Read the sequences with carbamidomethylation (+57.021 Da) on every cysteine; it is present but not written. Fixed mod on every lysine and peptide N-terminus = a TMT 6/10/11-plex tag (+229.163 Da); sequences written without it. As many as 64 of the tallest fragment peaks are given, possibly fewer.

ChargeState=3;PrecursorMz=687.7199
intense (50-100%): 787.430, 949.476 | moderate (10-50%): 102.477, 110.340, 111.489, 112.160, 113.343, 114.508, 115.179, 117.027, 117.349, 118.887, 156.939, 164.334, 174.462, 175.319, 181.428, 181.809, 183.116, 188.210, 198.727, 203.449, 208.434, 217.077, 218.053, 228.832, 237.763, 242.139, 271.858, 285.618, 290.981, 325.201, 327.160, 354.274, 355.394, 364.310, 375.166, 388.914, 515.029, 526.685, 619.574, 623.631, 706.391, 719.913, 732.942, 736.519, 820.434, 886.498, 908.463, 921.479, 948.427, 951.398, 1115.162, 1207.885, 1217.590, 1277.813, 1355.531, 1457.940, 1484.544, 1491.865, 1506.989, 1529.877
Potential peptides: {"DITFNEIIVPTVDTVR": 0.90}
Modifications: only the fixed ones; Theoretical neutral mass: 2060.1357 Da; Matched intensity: 21%; Bonds covered: 5 of 15
Identified fragments:
m/z 706.391: b4
m/z 787.430: y7
m/z 820.434: b5
m/z 886.498: y8
m/z 921.479: a6
m/z 949.476: b6

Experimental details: Species: Mytilus galloprovincialis. Mediterranean mussels were exposed for 7 and 28 days to seawater (control), an acetone solvent control, or 10 µg/L of the flame retardant TDCPP, and their gill proteomes were compared. Gill protein pools from the six treatments were labelled with TMT 6-plex, with one pool per treatment in each of three multiplexed experiments. Each experiment was split into eight high-pH reversed-phase fractions. The sample: run type: fraction series; material: gills; mixed conditions: control, solvent control (acetone) and TDCPP 10 µg/L at 7 and 28 days; extract: high pH reversed-phase peptide fraction; fraction: fraction 4. Protease: trypsin. The mass spectrometer used for acquisition was LTQ Orbitrap Elite.